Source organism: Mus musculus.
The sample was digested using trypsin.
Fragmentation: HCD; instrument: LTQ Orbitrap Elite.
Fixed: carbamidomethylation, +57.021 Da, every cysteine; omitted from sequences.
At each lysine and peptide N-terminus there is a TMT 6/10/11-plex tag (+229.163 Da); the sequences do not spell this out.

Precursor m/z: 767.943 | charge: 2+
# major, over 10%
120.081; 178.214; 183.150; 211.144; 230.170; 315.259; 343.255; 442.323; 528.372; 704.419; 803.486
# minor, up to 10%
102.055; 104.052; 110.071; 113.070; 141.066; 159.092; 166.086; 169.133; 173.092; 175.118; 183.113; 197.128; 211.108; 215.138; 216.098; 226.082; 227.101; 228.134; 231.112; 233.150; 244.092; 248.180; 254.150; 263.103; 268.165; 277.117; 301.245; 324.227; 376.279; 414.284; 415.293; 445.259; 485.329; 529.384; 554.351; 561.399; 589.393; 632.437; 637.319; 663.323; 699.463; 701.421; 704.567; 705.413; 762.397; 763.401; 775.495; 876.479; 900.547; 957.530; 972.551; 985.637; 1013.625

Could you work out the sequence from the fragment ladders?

The 2+ precursor at m/z 767.943 corresponds to a neutral mass of 1533.871 Da.

b ions: N-terminus first, starting mass one proton (1.007):
b1 343.255: +342.248 = L/I with the terminal +229.16
b2 442.323: +99.068 = V
b3 589.393: +147.070 = F
b4 704.419: +115.026 = D
b5 803.486: +99.067 = V
b6 900.547: +97.061 = P
b7 1013.625: +113.078 = L/I
Delta (MH+ - H2O - last b): 503.24 = an open gap

These steps get as far as LVFDVPL<503.24>, leaving the gaps open. L is written for L/I.

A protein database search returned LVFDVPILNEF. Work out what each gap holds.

503.24 Da is LNEF, whose residues add up to 503.238.
Peptide mass: 1533.865 Da (calculated).

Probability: 99%
Fragment annotation:
704.419: b4
803.486: b5
230.170: intact tag
343.255: b1
183.150: int(PI-CO)
442.323: b2
120.081: imm. F
315.259: a1
211.144: int(PI)
900.547: b6
277.117: y2-H2O
166.086: y1
589.393: b3
1013.625: b7
775.495: a5
216.098: int(NE-CO)
228.134: int(LN)
244.092: int(NE)
226.082: int(NE-H2O)
169.133: int(VP-CO)
324.227: int(PIL)
263.103: int(FD)
561.399: a3
102.055: imm. E
197.128: int(VP)